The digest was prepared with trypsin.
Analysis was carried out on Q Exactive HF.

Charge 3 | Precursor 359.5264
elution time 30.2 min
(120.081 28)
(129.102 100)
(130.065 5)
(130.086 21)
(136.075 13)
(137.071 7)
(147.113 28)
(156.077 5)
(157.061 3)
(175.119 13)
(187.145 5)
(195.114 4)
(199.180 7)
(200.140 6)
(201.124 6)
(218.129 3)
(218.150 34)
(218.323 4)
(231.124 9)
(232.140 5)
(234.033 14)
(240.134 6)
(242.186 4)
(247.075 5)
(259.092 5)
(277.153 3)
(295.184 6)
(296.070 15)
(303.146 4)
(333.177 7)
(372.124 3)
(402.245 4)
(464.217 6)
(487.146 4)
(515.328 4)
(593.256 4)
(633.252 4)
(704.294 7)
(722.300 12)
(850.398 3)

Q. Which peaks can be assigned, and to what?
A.
| m/z | ion |
|---|---|
| 129.102 | y1-H2O |
| 130.086 | y1-NH3 |
| 147.113 | y1 |
| 199.180 | a2 |
| 200.140 | y2-H2O |
| 201.124 | y2-NH3 |
| 218.150 | y2 |
| 333.177 | y3 |
| 464.217 | y4 |
| 593.256 | y5 |
| 704.294 | y6-H2O |
| 722.300 | y6 |
| 850.398 | y7 |

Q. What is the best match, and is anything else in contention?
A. LLKEEMDAK
Probability correct: 0.99